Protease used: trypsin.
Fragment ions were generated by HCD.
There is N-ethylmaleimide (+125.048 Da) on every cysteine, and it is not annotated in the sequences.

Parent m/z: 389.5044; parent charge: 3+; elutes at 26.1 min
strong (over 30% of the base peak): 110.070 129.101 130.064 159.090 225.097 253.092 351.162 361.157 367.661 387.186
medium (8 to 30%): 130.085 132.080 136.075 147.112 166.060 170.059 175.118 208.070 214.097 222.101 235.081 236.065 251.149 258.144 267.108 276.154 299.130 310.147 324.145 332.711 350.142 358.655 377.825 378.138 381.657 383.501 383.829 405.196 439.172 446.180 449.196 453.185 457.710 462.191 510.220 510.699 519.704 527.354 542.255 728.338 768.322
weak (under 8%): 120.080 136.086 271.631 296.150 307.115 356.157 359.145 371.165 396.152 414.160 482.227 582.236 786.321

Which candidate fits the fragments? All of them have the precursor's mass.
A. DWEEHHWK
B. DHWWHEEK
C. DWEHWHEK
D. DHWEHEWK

Option B. The b and y ions that match come to 2 for A, 12 for B, 4 for C and 6 for D.

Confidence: 0.99
Ion assignments:
ion	m/z
b2	253.092
Imm-H	110.070
y7³⁺	351.162
Imm-W	159.090
a2	225.097
y3-H2O	387.186
y1-H2O	129.101
y1	147.112
y4	542.255
y1-NH3	130.085
b3	439.172
int. HW	324.145
p-H2O³⁺	383.501
int. HE	267.108
y2-H2O	258.144
y5	728.338
y6²⁺	457.710
b2-H2O	235.081
y3	405.196
b5²⁺	381.657
b6²⁺	446.180
y2	276.154
p-NH3³⁺	383.829
y6-NH3²⁺	449.196
int. WHE	453.185
b7²⁺	510.699
int. HWW	510.220
int. HEE-H2O	378.138
int. HW-CO	296.150
y5-NH3²⁺	356.157
y4²⁺	271.631
int. HEE	396.152